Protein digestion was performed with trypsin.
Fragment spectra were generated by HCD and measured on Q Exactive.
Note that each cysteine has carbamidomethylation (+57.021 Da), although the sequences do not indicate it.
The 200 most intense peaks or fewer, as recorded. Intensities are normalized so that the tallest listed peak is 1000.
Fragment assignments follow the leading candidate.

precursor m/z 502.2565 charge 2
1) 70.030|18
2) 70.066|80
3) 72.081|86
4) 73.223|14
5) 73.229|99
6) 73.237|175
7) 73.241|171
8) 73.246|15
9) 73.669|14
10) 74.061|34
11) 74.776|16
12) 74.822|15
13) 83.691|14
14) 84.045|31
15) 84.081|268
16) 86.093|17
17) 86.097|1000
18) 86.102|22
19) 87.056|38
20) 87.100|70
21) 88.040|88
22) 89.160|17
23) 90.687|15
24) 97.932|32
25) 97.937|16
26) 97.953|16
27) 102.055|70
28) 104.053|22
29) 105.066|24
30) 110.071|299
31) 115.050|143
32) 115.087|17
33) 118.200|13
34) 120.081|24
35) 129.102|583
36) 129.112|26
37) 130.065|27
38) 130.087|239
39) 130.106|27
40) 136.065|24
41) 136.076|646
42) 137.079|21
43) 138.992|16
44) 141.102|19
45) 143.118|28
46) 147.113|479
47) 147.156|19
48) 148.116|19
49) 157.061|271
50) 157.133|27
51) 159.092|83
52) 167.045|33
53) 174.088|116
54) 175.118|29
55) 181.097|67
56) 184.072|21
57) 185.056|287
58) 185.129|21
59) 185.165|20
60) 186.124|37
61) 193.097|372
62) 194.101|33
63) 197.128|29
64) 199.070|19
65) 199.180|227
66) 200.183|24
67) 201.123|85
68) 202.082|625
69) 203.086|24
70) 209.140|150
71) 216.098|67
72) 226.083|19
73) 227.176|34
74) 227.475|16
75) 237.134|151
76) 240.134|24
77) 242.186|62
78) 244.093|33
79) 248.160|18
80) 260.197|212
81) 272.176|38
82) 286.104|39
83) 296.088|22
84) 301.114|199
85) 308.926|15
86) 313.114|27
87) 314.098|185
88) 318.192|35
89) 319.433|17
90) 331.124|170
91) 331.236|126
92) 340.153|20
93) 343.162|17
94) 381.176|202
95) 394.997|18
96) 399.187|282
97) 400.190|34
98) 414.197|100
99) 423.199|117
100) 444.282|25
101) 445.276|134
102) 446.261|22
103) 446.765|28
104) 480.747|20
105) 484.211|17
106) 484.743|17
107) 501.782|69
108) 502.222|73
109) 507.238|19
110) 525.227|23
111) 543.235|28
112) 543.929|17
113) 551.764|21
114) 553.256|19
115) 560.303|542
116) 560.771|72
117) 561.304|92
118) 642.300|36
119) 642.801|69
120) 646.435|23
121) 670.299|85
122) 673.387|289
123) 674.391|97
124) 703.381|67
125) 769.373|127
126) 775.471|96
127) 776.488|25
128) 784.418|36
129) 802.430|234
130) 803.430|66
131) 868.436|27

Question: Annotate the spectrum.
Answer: y1 = 147.11; y2 = 260.20; y3 = 331.24; y4 = 445.28; y5 = 560.30; y6 = 673.39; y7 = 802.43; b2 = 202.08; b3 = 331.12; y1-H2O = 129.10; y1-NH3 = 130.09; y2-H2O = 242.19; y7-H2O = 784.42; b2-H2O = 184.07; b2-NH3 = 185.06; b3-H2O = 313.11; b3-NH3 = 314.10; a2 = 174.09; AL-CO internal = 157.13; AL internal = 185.13; NE-CO internal = 216.10; NE-H2O internal = 226.08; NE internal = 244.09; DNA internal = 301.11; IDN internal = 343.16; IDNA internal = 414.20; immonium E-H2O = 84.05; immonium K-NH3 = 84.08; immonium L/I = 86.10; immonium N = 87.06; immonium D = 88.04; immonium E = 102.06; immonium L/I 13C = 87.10; y1 13C = 148.12; b2 13C = 203.09; y5 13C = 561.30; y6 13C = 674.39; y7 13C = 803.43

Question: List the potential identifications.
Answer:
- SNEIDNALK 0.99